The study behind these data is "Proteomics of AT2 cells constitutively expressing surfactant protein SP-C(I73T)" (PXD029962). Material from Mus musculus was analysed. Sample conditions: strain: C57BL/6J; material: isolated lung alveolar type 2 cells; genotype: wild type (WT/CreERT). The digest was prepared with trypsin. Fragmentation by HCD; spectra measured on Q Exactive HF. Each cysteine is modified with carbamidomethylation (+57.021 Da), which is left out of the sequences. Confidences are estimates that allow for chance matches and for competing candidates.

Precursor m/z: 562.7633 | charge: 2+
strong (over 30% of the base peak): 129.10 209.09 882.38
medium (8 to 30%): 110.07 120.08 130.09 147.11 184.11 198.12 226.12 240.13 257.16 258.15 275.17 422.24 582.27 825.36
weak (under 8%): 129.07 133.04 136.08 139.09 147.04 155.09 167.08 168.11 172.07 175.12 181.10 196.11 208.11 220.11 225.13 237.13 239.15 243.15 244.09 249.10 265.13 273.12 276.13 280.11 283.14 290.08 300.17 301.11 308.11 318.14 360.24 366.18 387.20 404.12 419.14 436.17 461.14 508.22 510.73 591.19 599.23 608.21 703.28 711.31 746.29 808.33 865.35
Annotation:
120.08 → immonium F
129.10 → y(1)-H2O
130.09 → y(1)-NH3
133.04 → immonium C(cam)
147.11 → y(1)
225.13 → b(2)-H2O
226.12 → b(2)-NH3
243.15 → b(2)
257.16 → y(2)-H2O
258.15 → y(2)-NH3
275.17 → y(2)
283.14 → b(3)-NH3
300.17 → b(3)
301.11 → int GNE
404.12 → int NEC
422.24 → y(3)
436.17 → int CFQ
461.14 → int GNEC
582.27 → y(4)
703.28 → b(6)
711.31 → y(5)
808.33 → y(6)-NH3
825.36 → y(6)
865.35 → y(7)-NH3
882.38 → y(7)
Potential peptides:
* NKGNECFQK [very high]
Modified residues: only the fixed ones
Elemental formula: C46H73N15O16S
Cleavages seen: 7 of 8
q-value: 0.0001
Protein match: Stress-induced-phosphoprotein 1 (Stip1, Q60864)
Protein positions: 365-373
Species: Mus musculus
Observed mass: 1123.512 Da
Stretches of unproven order: N1-K2